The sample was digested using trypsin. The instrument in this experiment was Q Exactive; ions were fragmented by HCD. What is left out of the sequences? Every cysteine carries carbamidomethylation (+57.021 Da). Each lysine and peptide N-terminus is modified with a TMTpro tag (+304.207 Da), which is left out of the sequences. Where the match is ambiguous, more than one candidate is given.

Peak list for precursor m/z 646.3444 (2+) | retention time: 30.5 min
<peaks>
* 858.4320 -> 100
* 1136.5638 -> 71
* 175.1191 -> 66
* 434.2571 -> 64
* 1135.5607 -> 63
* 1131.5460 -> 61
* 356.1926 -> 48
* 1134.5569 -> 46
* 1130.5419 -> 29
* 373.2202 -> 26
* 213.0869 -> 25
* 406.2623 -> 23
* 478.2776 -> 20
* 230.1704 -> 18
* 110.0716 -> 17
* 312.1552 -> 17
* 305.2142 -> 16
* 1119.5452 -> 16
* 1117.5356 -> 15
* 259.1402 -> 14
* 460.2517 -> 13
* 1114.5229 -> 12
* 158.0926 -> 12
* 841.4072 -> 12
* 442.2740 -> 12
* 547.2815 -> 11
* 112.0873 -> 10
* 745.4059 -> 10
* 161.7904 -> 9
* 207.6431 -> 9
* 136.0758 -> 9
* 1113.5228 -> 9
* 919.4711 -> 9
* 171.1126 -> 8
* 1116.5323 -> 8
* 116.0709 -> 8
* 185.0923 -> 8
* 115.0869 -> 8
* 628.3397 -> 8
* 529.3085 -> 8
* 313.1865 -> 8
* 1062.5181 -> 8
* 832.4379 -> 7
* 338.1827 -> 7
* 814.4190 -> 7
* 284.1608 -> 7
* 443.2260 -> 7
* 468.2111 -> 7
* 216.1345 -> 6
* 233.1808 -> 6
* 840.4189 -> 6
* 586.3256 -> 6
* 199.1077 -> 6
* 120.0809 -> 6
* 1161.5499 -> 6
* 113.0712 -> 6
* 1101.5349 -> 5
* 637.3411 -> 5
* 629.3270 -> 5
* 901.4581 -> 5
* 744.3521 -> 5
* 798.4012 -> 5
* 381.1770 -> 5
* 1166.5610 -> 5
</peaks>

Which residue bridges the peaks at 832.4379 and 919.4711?
A residue mass of 87.0320, that of serine (S), matches the observed gap of 87.0332.

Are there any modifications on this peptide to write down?
No reportable modification.

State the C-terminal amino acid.
Residue: arginine (R).

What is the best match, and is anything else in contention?
EPDVSSPTR
Est. probability: 98%

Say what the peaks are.
immonium R-NH3	112.0873
y1-NH3	158.0926
internal-PT-CO	171.1126
y1	175.1191
internal-SP	185.0923
internal-PT	199.1077
internal-PD	213.0869
y2-NH3	259.1402
tag ion	305.2142
internal-PDV	312.1552
y3-NH3	356.1926
y3	373.2202
a1	406.2623
b1	434.2571
y4-NH3	443.2260
y4	460.2517
y5	547.2815
y6-H2O	628.3397
y6-NH3	629.3270
parent-H2O(2+)	637.3411
y7-NH3	744.3521
b4	745.4059
b5	832.4379
y8-H2O	840.4189
y8-NH3	841.4072
y8	858.4320
b6-H2O	901.4581
b6	919.4711

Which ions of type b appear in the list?
b1, b4, b5 and b6.

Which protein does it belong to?
NADPH-dependent diflavin oxidoreductase 1 (NDOR1, Q9UHB4), residues 280 to 288.

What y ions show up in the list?
y1, y3, y4, y5 and y8.